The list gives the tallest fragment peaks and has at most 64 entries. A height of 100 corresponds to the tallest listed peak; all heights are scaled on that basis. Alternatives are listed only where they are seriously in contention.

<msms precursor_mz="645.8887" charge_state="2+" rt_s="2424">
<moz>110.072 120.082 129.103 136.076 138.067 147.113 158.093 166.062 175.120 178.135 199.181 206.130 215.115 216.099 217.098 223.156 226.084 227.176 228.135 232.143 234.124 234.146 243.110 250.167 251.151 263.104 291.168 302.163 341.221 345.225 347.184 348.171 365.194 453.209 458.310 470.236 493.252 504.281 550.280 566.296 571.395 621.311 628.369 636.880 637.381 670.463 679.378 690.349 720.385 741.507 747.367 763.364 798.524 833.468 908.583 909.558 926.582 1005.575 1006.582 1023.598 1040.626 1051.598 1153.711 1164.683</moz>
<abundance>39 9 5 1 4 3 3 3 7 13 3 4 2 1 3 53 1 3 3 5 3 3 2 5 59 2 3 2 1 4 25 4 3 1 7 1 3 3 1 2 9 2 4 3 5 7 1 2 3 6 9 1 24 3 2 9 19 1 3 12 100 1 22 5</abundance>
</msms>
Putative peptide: HLNQGAVILLGR
Est. probability: 99%
Mods: none; Elemental formula: C57H99N19O15; Precursor mass error: +4.7 ppm; Intensity explained: 81%; Cleavages seen: 11 of 11; From protein: Kinesin-like protein KIF16B (KIF16B, Q96L93); Position in protein: 534-545; Species: Homo sapiens
Labelled peaks: 110.072 (imm H), 158.093 (y1-NH3), 175.120 (y1), 199.181 (int(IL-CO)), 215.115 (y2-NH3), 223.156 (a2), 227.176 (int(IL)), 228.135 (int(LN)), 232.143 (y2), 243.110 (int(NQ)), 251.151 (b2), 341.221 (int(GAVI)), 345.225 (y3), 347.184 (b3-H2O), 348.171 (b3-NH3), 365.194 (b3), 458.310 (y4), 493.252 (b4), 550.280 (b5), 571.395 (y5), 621.311 (b6), 636.880 (p-H2O^2), 637.381 (p-NH3^2), 670.463 (y6), 720.385 (b7), 741.507 (y7), 798.524 (y8), 833.468 (b8), 909.558 (y9-NH3), 926.582 (y9), 1023.598 (y10-NH3), 1040.626 (y10), 1153.711 (y11)

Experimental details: The origin of the sample is Homo sapiens. Fragmentation | HCD.